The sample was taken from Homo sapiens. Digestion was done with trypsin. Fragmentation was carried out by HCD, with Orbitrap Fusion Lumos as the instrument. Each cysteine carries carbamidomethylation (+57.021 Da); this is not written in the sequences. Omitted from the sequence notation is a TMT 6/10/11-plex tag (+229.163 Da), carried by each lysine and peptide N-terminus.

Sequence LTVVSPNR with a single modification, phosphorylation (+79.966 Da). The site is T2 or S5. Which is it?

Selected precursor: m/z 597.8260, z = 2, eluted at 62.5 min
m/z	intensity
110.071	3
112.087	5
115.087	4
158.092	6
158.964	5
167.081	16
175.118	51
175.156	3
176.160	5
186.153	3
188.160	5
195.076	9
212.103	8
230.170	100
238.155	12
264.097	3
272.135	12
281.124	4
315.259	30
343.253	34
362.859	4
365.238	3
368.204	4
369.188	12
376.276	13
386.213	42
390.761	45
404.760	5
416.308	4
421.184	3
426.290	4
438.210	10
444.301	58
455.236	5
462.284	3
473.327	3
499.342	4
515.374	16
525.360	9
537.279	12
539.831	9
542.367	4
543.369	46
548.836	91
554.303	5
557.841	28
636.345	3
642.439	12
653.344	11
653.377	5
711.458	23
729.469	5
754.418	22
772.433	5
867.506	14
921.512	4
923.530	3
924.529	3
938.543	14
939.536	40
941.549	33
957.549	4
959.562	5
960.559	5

A fit to b2 at 444.301, b3 at 543.369 and b4 at 642.439 is obtained with S5 and not with T2. Assigned site S5: LTVVS(ph)PNR.

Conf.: very high, 99%
Ion assignments: 230.17 = whole tag, 548.84 = prec-H3PO4^2+, 444.30 = b2, 175.12 = y1, 543.37 = b3, 386.21 = y3, 343.25 = b1, 315.26 = a1, 711.46 = b5-H3PO4, 754.42 = y7-H3PO4, 515.37 = a3, 272.14 = y2-NH3, 642.44 = b4, 369.19 = y3-NH3, 525.36 = b3-H2O, 212.10 = internal PN, 158.09 = y1-NH3, 112.09 = imm R-NH3, 554.30 = y5-H3PO4, 455.24 = y4-H3PO4, 653.38 = y6-H3PO4, 368.20 = y3-H2O, 416.31 = a2, 426.29 = b2-H2O